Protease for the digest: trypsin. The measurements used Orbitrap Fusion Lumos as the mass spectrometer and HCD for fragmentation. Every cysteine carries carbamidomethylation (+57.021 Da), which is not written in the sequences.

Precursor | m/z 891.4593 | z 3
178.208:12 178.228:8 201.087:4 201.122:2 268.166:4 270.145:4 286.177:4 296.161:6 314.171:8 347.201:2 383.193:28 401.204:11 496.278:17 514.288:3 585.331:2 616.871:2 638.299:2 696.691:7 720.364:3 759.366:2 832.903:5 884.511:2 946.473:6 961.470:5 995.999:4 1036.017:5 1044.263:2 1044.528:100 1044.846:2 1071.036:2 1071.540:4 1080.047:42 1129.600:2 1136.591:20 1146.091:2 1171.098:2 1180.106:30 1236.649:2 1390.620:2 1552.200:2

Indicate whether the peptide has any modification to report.
Yes, the following: acetylation on the N-terminus and a diglycine remnant of ubiquitin on K12.

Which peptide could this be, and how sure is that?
{"[Acetyl]-ASLSLAPVNIFK[GG]AGADEERAETAR": 0.99}

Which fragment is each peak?
201.087 b(2) | 201.122 int. SL | 268.166 int. APV | 286.177 a(3) | 296.161 b(3)-H2O | 314.171 b(3) | 347.201 y(3) | 383.193 b(4)-H2O | 401.204 b(4) | 496.278 b(5)-H2O | 514.288 b(5) | 585.331 b(6) | 638.299 y(12)++ | 759.366 y(13)++ | 832.903 y(14)++ | 946.473 y(16)++ | 961.470 y(8) | 995.999 y(17)++ | 1036.017 y(18)-NH3++ | 1044.528 y(18)++ | 1071.036 y(19)-H2O++ | 1071.540 y(19)-NH3++ | 1080.047 y(19)++ | 1136.591 y(20)++ | 1171.098 y(21)-H2O++ | 1180.106 y(21)++ | 1236.649 y(22)++